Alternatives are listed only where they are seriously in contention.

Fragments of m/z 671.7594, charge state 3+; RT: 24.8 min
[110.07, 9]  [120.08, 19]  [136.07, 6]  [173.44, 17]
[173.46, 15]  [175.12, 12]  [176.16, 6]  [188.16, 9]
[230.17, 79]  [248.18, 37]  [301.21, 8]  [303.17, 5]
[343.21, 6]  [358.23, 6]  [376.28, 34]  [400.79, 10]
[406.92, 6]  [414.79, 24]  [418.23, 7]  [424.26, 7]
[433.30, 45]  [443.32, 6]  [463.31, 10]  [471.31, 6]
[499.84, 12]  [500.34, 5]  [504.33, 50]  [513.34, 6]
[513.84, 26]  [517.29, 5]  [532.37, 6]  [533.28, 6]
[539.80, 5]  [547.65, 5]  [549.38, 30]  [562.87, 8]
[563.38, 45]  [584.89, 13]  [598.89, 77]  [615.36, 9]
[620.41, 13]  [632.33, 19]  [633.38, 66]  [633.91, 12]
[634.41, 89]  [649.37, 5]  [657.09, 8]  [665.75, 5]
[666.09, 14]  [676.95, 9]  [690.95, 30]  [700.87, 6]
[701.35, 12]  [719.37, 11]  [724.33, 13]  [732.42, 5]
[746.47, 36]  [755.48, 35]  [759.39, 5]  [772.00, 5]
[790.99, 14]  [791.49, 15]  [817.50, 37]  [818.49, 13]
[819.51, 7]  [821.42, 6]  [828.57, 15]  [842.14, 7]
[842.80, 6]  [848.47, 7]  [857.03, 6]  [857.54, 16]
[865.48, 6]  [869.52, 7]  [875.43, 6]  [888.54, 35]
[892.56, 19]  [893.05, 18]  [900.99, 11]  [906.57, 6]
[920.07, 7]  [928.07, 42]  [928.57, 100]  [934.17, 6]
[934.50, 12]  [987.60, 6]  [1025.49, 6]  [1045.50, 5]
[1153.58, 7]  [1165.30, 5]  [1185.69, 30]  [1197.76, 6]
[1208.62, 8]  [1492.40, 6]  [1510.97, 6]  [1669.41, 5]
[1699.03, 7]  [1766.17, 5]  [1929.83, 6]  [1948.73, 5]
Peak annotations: 376.28 is y1 +K[+229.1629]; 433.30 is y2 +G; 504.33 is y3 +A; 633.38 is y4 +E; 746.47 is y5 +I; 817.50 is y6 +A; 888.54 is y7 +A; 987.60 is y8 +V; 1185.69 is y10 +PT; 772.00 is y11²⁺ +K[+229.1629]; 857.03 is y13²⁺ +GL; 301.21 is b1 +[+229.1629]-A; 358.23 is b2 +G; 471.31 is b3 +L; 828.57 is b4 +K[+229.1629]; 414.79 is b4²⁺; 463.31 is b5²⁺ +P; 513.84 is b6²⁺ +T; 563.38 is b7²⁺ +V; 598.89 is b8²⁺ +A; 634.41 is b9²⁺ +A; 690.95 is b10²⁺ +I; 755.48 is b11²⁺ +E; 790.99 is b12²⁺ +A; 819.51 is b13²⁺ +G; 615.36 is y4-H2O; 443.32 is a3; 665.75 is prec-H2O³⁺; 666.09 is prec-NH3³⁺; 230.17 is intact tag; 791.49 is b12²⁺ iso1
Putative peptide: [+229.1629]-AGLK[+229.1629]PTVAAIEAGK[+229.1629] 0.99
Modifications: a TMT 6/10/11-plex tag on the N-terminus, a TMT 6/10/11-plex tag on K4 and a TMT 6/10/11-plex tag on K14
Elemental formula: C83[13C]12H164N19[15N]3O24
Explained intensity: 53%
Cleavages seen: 13 of 13
Stretches of unproven order: none

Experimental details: The origin of the sample is Arabidopsis thaliana. Sample conditions: material: seedling. The protein sample was treated with trypsin for digestion. Spectra were recorded on Q Exactive using HCD fragmentation.